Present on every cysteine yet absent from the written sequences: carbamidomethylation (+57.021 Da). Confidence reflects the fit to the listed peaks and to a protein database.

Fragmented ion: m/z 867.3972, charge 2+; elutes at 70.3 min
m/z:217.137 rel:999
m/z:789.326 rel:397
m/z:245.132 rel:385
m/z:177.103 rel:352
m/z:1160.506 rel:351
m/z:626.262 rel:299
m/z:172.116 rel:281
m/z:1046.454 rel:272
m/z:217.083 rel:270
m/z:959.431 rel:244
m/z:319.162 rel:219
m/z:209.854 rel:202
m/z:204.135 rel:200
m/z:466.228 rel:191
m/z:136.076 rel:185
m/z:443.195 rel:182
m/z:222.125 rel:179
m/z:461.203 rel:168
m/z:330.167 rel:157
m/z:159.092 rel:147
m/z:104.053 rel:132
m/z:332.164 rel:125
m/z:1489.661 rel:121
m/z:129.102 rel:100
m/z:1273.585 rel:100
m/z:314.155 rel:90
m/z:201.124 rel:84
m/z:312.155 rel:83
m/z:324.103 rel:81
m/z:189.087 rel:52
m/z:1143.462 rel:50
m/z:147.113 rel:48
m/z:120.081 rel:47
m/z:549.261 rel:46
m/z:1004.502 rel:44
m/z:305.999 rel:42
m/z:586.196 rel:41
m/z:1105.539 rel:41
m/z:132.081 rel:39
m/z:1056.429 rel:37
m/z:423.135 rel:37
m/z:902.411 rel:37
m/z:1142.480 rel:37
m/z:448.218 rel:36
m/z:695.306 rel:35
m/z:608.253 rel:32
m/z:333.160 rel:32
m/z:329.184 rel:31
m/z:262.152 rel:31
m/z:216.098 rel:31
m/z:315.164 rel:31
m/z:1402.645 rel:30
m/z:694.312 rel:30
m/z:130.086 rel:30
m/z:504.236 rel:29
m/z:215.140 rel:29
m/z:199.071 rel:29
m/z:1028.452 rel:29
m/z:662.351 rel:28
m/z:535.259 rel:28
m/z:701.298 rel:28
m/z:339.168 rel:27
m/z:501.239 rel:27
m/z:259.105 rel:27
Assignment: MISEINSGIYCFN(deam)GK
Probability correct: 0.99
Next best: nothing close
Modified residues: deamidation on N13; Chemical formula: C75H116N18O25S2; Intensity explained: 76%; Bonds covered: 13 of 14; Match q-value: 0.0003; From protein: Bifunctional protein GlmU (glmU, Q181B4); Species: Clostridioides difficile; Precursor neutral mass: 1732.780 Da; Order taken from the database: M1-I2
Annotation: a2 = 217.137; y6 = 789.326; b2 = 245.132; y10 = 1160.506; y5 = 626.262; y9 = 1046.454; internal-SE = 217.083; y8 = 959.431; y3 = 319.162; y2 = 204.135; y4 = 466.228; immonium Y = 136.076; b4-18 = 443.195; b4 = 461.203; internal-ISE = 330.167; immonium M = 104.053; b3 = 332.164; y13 = 1489.661; y1-18 = 129.102; y11 = 1273.585; b3-18 = 314.155; internal-IS = 201.124; internal-ISE-18 = 312.155; internal-YC = 324.103; internal-SE-28 = 189.087; y1 = 147.113; immonium F = 120.081; internal-YCFN(deam) = 586.196; internal-CFN(deam) = 423.135; y7 = 902.411; y10-18 = 1142.480; y4-18 = 448.218; internal-INS = 315.164; y12 = 1402.645; y1-17 = 130.086; internal-SE-18 = 199.071; y9-18 = 1028.452; internal-NSG = 259.105

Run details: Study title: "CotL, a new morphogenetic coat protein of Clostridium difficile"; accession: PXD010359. The material is from Clostridioides difficile 630. Recorded for this sample: strain: 630; material: spores; extract: total spore proteins, urea 8 M. Proteins were digested with trypsin. Mass spectrometer: Q Exactive HF. Fragmentation method: HCD.